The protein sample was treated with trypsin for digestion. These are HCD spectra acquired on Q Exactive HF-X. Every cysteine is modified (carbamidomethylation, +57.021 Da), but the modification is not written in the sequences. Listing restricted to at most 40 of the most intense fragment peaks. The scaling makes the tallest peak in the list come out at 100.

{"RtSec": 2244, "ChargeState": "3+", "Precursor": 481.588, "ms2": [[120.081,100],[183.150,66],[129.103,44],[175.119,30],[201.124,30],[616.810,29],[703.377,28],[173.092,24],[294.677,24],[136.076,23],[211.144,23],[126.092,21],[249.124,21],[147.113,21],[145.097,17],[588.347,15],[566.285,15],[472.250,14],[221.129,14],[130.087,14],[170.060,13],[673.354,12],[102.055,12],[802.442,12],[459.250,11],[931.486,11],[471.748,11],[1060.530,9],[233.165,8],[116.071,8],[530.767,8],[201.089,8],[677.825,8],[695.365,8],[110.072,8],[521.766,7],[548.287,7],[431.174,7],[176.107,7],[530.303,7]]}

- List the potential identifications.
  PLTAEEVDARVDK
Confidence in the match: 99%

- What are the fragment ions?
  102.06 -> Imm-E | 129.10 -> y1-H2O | 130.09 -> y1-NH3 | 147.11 -> y1 | 183.15 -> a2 | 211.14 -> b2 | 294.68 -> y5^2 | 431.17 -> internal-TAEE | 521.77 -> y9-H2O^2 | 530.77 -> y9^2 | 566.29 -> y10^2 | 588.35 -> y5 | 616.81 -> y11^2 | 673.35 -> y12^2 | 703.38 -> y6 | 802.44 -> y7 | 931.49 -> y8 | 1060.53 -> y9

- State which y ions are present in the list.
  y1, y5, y6, y7, y8, y9, y10, y11 and y12.

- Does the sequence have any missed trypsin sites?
  1 left uncut: after R10.